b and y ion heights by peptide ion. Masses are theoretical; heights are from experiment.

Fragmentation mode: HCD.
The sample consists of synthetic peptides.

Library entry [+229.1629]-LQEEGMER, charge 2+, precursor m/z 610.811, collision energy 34
175.1190 100 y1
343.2543 24 b1
471.3128 16 b2
492.2235 32 y4
600.3555 30 b3
621.2661 18 y5
729.3980 30 b4
750.3087 7 y6
786.4195 38 b5
878.3672 25 y7
917.4600 36 b6
1046.5026 45 b7

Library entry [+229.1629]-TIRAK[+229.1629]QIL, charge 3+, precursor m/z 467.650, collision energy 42
132.1019 35 y1
245.1860 12 y2
300.7052 33 b3^2
331.2179 100 b1
444.3019 74 b2
479.3240 16 y6^2
514.8527 53 b5^2
535.8660 26 y7^2
578.8820 7 b6^2
600.4031 21 b3
671.4402 58 b4
730.5024 9 y4
801.5396 21 y5

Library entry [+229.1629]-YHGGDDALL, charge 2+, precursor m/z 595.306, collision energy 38
132.1019 1 y1
245.1860 2 y2
322.6713 3 b4^2
380.1848 11 b5^2
393.2336 3 b1
437.6983 100 b6^2
473.2168 22 b7^2
530.2924 6 b2
587.3139 1 b3
759.3623 2 b5
874.3893 9 b6
945.4264 6 b7

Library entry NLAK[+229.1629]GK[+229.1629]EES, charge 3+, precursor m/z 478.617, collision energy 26
106.0499 3 y1
228.1343 17 b2
299.1714 6 b3
328.7183 3 b4^2
535.8580 8 b6^2
568.3398 43 y6^2
600.3793 8 b7^2
603.8583 100 y7^2
660.4004 5 y8^2
778.4144 24 y5